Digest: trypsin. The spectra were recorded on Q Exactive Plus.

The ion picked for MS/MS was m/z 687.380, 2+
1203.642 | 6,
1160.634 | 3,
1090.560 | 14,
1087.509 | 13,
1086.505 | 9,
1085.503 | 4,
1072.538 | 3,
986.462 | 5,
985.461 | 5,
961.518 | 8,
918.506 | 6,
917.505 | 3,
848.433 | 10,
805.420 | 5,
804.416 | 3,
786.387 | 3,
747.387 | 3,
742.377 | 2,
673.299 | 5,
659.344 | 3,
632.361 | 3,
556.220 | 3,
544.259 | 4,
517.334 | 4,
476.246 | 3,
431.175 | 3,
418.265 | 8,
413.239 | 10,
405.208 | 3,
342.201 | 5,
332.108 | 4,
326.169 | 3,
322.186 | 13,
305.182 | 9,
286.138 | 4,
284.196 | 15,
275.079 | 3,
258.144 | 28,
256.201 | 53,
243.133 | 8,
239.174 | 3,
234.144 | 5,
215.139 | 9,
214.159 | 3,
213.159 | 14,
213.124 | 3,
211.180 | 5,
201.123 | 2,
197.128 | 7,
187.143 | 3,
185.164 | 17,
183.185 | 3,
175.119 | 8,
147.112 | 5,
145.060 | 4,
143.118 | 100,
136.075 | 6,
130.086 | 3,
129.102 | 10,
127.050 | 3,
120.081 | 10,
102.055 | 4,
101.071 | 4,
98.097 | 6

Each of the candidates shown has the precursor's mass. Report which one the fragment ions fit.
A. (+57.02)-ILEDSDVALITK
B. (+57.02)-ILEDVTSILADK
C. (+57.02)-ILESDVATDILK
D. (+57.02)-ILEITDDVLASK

Choice D ((+57.02)-ILEITDDVLASK).

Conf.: high
Ion assignments: 102.055 (immonium E) | 129.102 (y1-H2O) | 130.086 (y1-NH3) | 143.118 (a1) | 147.112 (y1) | 185.164 (VL-CO internal) | 187.143 (IT-CO internal) | 197.128 (IT-H2O internal) | 213.159 (VL internal) | 215.139 (IT internal) | 234.144 (y2) | 243.133 (LE internal) | 256.201 (a2) | 284.196 (b2) | 305.182 (y3) | 332.108 (TDD internal) | 413.239 (b3) | 418.265 (y4) | 431.175 (TDDV internal) | 517.334 (y5) | 632.361 (y6) | 747.387 (y7) | 848.433 (y8) | 961.518 (y9) | 1090.560 (y10) | 1203.642 (y11)